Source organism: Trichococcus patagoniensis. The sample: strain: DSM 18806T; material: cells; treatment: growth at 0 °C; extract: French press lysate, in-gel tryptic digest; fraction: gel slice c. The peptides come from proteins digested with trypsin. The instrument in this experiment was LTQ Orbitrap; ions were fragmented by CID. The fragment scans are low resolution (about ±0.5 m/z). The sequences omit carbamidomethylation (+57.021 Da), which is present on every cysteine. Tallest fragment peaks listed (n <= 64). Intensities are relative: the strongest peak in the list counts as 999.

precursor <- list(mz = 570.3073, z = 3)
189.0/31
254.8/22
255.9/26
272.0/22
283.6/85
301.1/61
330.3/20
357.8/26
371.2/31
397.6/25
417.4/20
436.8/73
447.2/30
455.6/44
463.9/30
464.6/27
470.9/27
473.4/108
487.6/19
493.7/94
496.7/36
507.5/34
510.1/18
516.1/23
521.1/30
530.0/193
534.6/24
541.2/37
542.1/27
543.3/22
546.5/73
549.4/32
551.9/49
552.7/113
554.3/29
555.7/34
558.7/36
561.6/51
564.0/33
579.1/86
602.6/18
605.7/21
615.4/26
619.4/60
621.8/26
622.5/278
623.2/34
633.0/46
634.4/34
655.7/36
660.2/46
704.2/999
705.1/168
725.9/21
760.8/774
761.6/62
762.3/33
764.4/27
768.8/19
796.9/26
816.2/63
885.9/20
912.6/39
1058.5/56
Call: STLYSVPDCQAIVKK (prob. 0.99)
PTMs: only the fixed ones | Chemical formula: C75H125N19O24S | Backbone bonds with an ion: 4 of 14 | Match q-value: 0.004 | Precursor neutral mass: 1707.900 Da | Residues the ladder does not order: S1-T2, Y4-V6, P7-A11, I12-K15
Peak identities: y4 at 487.6, y9++ at 530.0, y12++ at 704.2, y13++ at 760.8